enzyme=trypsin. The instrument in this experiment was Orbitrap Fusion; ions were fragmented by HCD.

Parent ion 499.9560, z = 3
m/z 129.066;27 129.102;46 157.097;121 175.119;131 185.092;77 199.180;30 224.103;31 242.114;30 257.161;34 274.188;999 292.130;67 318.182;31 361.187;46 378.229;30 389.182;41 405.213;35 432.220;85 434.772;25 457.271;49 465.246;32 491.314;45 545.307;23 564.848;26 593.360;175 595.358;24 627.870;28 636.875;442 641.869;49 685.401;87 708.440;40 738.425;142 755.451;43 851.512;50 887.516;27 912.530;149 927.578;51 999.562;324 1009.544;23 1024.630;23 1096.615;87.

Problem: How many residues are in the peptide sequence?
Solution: 14 residues long.

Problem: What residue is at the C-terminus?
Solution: Arginine, written R.

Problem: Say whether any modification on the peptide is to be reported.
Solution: No modifications to list.

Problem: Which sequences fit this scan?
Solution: GAPSGFILPIRDVR
Probability: 99%

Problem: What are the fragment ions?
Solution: 175.12 (y1 +R) | 274.19 (y2 +V) | 755.45 (y6) | 378.23 (y6^2) | 434.77 (y7^2 +L) | 491.31 (y8^2 +I) | 564.85 (y9^2 +F) | 593.36 (y10^2 +G) | 636.88 (y11^2 +S) | 685.40 (y12^2 +P) | 457.27 (y12^3) | 129.07 (b2 +GA) | 257.16 (y2-NH3) | 738.43 (y6-NH3) | 851.51 (y7-NH3) | 627.87 (y11-H2O^2) | 157.10 (internal PS-CO) | 185.09 (internal PS) | 224.10 (internal PSG-H2O) | 242.11 (internal PSG) | 292.13 (internal SGF) | 318.18 (internal GFI) | 389.18 (internal PSGF) | 405.21 (internal SGFI)